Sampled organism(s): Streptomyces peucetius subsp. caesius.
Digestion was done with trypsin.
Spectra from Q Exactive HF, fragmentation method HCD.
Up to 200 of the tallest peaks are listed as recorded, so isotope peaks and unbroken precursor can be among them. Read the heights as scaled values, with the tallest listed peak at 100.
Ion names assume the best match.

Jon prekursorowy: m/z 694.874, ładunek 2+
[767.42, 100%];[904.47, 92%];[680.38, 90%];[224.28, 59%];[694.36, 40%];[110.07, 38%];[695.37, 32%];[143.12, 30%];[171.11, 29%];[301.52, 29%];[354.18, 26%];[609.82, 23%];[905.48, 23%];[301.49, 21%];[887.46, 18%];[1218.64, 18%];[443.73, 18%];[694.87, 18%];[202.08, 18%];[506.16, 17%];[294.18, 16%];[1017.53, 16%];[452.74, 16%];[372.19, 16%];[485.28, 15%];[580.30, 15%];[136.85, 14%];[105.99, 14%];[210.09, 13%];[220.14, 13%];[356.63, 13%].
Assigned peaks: imm. H = 110.07, a2 = 143.12, b2 = 171.11, SN internal = 202.08, b4-H2O = 354.18, b4 = 372.19, y8-H2O++ = 443.73, y8++ = 452.74, b5 = 485.28, y11++ = 609.82, y6 = 680.38, precursor++ = 694.87, y7 = 767.42, y8-NH3 = 887.46, y8 = 904.47, y8 13C = 905.48, y11 = 1218.64
Interpretation: AVSNIHSPAHTVR
Conf.: probable
Close rivals: none
Intensity explained: 65% | From protein: DUF885 domain-containing protein (OGH68_04940, A0ABY6I1W2) | Protein positions: 103-115 | Organism: Streptomyces peucetius | Residues the ladder does not order: A1-V2, S3-N4, P8-R13